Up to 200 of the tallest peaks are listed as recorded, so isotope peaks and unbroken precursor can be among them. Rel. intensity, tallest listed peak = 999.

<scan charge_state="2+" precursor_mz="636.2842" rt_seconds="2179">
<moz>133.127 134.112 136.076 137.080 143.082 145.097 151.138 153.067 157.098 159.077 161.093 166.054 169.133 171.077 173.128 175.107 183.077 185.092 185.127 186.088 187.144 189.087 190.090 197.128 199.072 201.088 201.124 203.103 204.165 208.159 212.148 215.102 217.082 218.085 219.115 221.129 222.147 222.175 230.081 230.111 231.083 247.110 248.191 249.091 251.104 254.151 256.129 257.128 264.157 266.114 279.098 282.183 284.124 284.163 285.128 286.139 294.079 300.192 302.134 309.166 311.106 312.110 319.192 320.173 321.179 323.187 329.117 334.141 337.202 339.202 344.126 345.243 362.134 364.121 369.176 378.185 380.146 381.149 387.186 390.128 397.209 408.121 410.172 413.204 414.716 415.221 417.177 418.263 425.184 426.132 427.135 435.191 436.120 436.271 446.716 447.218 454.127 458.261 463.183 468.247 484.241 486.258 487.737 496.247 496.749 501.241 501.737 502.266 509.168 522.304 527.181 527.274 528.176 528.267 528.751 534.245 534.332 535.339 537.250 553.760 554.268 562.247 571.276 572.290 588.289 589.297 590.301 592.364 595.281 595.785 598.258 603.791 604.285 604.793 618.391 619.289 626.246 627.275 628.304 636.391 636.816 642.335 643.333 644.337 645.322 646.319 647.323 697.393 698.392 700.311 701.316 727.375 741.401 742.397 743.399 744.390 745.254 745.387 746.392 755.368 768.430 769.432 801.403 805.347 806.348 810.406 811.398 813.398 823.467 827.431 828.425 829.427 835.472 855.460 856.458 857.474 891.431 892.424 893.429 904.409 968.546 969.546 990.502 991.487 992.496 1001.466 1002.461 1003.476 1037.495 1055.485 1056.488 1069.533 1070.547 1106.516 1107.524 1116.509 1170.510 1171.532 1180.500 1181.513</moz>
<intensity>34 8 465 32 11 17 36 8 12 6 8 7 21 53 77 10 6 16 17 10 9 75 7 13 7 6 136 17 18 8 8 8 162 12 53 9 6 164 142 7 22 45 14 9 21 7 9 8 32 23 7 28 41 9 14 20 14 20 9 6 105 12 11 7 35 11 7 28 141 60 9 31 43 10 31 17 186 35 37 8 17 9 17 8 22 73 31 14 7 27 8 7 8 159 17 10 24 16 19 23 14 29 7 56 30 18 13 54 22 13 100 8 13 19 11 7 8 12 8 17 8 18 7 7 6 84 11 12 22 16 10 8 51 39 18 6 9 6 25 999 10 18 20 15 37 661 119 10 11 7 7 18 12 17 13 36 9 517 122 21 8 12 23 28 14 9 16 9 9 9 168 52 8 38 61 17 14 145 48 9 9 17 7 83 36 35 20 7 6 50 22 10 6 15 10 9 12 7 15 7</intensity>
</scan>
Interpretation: TDYM[Oxidation]VGSYGPR[Label:13C(6)15N(4)] - 0.99
Mass error: +0.9 ppm | Intensity explained: 50% | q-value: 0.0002 | Protein: Rho GDP-dissociation inhibitor 1 (ARHGDIA, P52565) | Location: 142-152 | Organism: Homo sapiens | Order not fixed by the main ion series: none
Explained peaks: 185.127 (y1 +R[Label:13C(6)15N(4)]), 282.183 (y2 +P), 339.202 (y3 +G), 502.266 (y4 +Y), 589.297 (y5 +S), 646.319 (y6 +G), 745.387 (y7 +V), 892.424 (y8 +M[Oxidation]), 446.716 (y8++), 1055.485 (y9 +Y), 1170.510 (y10 +D), 217.082 (b2 +TD), 380.146 (b3 +Y), 527.181 (b4 +M[Oxidation]), 626.246 (b5 +V), 628.304 (y6-H2O), 727.375 (y7-H2O), 828.425 (y8-CH4SO), 414.716 (y8-CH4SO++), 991.487 (y9-CH4SO), 1106.516 (y10-CH4SO), 199.072 (b2-H2O), 362.134 (b3-H2O), 463.183 (b4-CH4SO), 509.168 (b4-H2O), 562.247 (b5-CH4SO), 189.087 (a2), 598.258 (a5), 604.285 (precursor-CH4SO++), 627.275 (precursor-H2O++), 157.098 (int VG), 219.115 (int M[Oxidation]V-CO), 247.110 (int M[Oxidation]V), 251.104 (int SY), 279.098 (int DY), 311.106 (int YM[Oxidation]), 410.172 (int YM[Oxidation]V), 426.132 (int DYM[Oxidation]), 136.076 (immonium Y), 137.080 (immonium Y M+1), 190.090 (a2 M+1), 218.085 (b2 M+1), 312.110 (int YM[Oxidation] M+1), 381.149 (b3 M+1), 427.135 (int DYM[Oxidation] M+1), 447.218 (y8++ M+1), 590.301 (y5 M+1), 647.323 (y6 M+1), 746.392 (y7 M+1), 829.427 (y8-CH4SO M+1), 893.429 (y8 M+1), 992.496 (y9-CH4SO M+1), 1056.488 (y9 M+1), 1107.524 (y10-CH4SO M+1)

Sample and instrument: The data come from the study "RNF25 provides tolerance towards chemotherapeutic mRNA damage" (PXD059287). Sampled organism(s): Homo sapiens. Sample details: strain: HAP1; material: cells; dose: 5 µM; time: 4 hours; extract: diGly (ubiquitin remnant) peptide enrichment. The enzyme used for digestion was trypsin. Acquired on Q Exactive Plus with HCD.